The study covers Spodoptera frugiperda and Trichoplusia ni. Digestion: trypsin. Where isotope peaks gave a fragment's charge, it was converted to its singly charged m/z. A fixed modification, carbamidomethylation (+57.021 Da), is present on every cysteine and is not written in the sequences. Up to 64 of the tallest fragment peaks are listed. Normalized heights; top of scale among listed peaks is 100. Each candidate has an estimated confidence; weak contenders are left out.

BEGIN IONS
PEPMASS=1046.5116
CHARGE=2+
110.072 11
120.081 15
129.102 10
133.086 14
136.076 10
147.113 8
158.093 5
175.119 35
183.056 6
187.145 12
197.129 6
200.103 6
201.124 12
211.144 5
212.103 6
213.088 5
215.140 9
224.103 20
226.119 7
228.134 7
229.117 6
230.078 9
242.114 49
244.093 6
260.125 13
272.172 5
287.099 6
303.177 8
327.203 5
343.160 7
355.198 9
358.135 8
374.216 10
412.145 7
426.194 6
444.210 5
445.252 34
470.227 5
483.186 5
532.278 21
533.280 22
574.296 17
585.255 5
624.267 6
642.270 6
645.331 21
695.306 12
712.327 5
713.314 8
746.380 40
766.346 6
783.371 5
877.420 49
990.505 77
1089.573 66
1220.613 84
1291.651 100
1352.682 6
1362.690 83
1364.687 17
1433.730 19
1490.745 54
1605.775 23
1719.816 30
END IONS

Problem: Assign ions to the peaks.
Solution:
- y1 +R, 175.119
- y2 +Q, 303.177
- y3 +A, 374.216
- y4 +A, 445.252
- y5 +E, 574.296
- y6 +A, 645.331
- y7 +T, 746.380
- y8 +M, 877.420
- y9 +L, 990.505
- y10 +V, 1089.573
- y11 +M, 1220.613
- y12 +A, 1291.651
- y13 +A, 1362.690
- y14 +A, 1433.730
- y15 +G, 1490.745
- y16 +D, 1605.775
- y17 +N, 1719.816
- b3 +AST, 260.125
- y1-NH3, 158.093
- b3-H2O, 242.114
- b4-H2O, 355.198
- b5-NH3, 470.227
- b6-NH3, 585.255
- b7-NH3, 642.270
- b8-H2O, 712.327
- b8-NH3, 713.314
- b9-H2O, 783.371
- internal-TL-CO, 187.145
- internal-TL-H2O, 197.129
- internal-AQ, 200.103
- internal-TL, 215.140
- internal-LN, 228.134
- internal-ND, 230.078
- internal-DGA, 244.093
- internal-NDG, 287.099
- internal-LND, 343.160
- internal-NDGA, 358.135
- internal-TLND, 444.210

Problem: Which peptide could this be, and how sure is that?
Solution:
#1 ASTLNDGAAAMVLMTAEAAQR, probability 99%

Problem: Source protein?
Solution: acetyl-CoA C-acetyltransferase (LOC118276445, A0A2H1V442, Spodoptera frugiperda), residues 278 to 298.

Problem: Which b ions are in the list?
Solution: b3.